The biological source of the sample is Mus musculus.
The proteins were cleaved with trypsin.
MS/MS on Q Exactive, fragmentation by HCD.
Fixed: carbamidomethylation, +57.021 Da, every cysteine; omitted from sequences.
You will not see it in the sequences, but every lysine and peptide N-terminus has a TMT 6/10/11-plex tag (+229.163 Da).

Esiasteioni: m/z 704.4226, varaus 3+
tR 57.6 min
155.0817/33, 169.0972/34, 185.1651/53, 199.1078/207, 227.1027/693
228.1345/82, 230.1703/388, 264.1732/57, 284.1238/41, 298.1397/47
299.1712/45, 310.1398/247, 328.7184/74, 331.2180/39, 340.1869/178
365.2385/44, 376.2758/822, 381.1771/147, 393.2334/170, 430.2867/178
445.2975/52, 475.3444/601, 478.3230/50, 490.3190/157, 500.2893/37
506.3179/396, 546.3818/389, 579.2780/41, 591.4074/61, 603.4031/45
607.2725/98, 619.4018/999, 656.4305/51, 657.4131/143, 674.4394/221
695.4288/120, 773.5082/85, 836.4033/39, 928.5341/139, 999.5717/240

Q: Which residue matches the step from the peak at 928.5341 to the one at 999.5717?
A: The residue mass of alanine (A) is 71.0371, which matches the gap of 71.0376.

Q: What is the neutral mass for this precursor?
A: Computed: 2110.246 Da. Method: (m/z − 1.00728) × 3.

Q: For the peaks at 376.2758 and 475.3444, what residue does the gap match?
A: The two peaks differ by 99.0686; this matches valine (V), residue mass 99.0684.

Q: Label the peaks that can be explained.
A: y1 376.2758; y2 475.3444; y3 546.3818; y4 674.4394; y5 773.5082; b1 393.2334; b2 506.3179; b3 619.4018; b6 928.5341; b7 999.5717; y4-18 656.4305; y4-17 657.4131; a1 365.2385; a2 478.3230; a3 591.4074; int. AP 169.0972; int. PE-28 199.1078; int. PE 227.1027; int. VQ 228.1345; int. PDA 284.1238; int. APE 298.1397; int. VQA 299.1712; int. PPD 310.1398; int. PEL 340.1869; int. PPDA 381.1771; int. PPDAPE 607.2725; tag ion 230.1703

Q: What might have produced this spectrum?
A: YLLPPDAPELVQAVK (99%)

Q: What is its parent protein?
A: Nebulin (Neb, A0A571BF58), residues 178 to 192 (other genes whose proteins hold it: 1).

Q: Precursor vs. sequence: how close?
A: Against the calculated m/z of 704.4221, the error is +0.8 ppm.

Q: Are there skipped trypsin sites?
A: There are none.